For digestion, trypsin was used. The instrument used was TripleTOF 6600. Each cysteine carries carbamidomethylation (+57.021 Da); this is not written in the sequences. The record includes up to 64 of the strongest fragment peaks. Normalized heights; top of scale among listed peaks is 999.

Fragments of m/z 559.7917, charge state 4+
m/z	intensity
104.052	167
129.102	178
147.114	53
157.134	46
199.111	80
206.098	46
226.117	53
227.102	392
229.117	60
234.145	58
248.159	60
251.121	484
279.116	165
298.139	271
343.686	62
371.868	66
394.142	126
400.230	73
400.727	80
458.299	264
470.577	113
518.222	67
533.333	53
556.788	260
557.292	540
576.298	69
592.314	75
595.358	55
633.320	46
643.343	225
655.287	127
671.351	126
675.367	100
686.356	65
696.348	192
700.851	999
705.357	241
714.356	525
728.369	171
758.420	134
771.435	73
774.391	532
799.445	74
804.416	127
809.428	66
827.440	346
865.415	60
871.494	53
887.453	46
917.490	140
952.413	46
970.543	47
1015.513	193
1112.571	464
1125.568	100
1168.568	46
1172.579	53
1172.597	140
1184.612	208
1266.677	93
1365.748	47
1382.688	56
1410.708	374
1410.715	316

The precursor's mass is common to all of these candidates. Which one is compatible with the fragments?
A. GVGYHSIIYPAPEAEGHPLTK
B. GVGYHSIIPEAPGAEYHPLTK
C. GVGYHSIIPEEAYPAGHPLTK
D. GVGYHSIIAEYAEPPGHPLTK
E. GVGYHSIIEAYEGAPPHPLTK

B

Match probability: 0.99
Interpreted peaks: 129.102 (a2), 147.114 (y1), 226.117 (int APG), 248.159 (y2), 298.139 (int PEA), 458.299 (y4), 470.577 (y13+++), 518.222 (int PGAEY), 556.788 (y10++), 592.314 (y11++), 595.358 (y5), 655.287 (int PGAEYH), 696.348 (b7-H2O), 705.357 (y13++), 714.356 (b7), 758.420 (y6), 799.445 (a8), 809.428 (b8-H2O), 827.440 (b8), 887.453 (y7), 1015.513 (y9), 1112.571 (y10)